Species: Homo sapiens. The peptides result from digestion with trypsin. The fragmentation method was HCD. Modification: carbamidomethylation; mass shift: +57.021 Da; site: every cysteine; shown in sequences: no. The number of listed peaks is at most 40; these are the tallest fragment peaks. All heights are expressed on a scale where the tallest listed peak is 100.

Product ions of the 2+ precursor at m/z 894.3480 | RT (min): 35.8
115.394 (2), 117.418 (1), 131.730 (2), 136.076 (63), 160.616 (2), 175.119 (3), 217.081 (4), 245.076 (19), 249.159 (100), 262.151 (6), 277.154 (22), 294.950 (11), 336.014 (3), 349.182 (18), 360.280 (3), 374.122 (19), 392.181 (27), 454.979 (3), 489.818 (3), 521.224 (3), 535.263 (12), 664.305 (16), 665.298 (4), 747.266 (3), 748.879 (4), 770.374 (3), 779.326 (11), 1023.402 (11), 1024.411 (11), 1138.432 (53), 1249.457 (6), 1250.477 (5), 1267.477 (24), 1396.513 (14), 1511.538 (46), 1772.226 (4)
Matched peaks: y1 +R 175.12, y2 +S 262.15, y3 +S 349.18, y4 +W 535.26, y5 +E 664.31, y6 +D 779.33, y8 +ED 1023.40, y9 +D 1138.43, y10 +E 1267.48, y11 +E 1396.51, y12 +D 1511.54, b2 +YI 277.15, b3 +D 392.18, b4 +E 521.22, y10-H2O 1249.46, y12-H2O++ 747.27, a2 249.16, int. DE-CO 217.08, int. DE 245.08, int. DEE 374.12, imm. Y 136.08, y8 13C 1024.41
Call: YIDEEDEDDEWSSR
Assignment confidence: very strong
Mods: none
Intensity explained: 91%
Cleavages seen: 11 of 13
Source protein: Rap guanine nucleotide exchange factor 5 (RAPGEF5, Q92565)
Taxon: Homo sapiens
Neutral mass: 1786.681 Da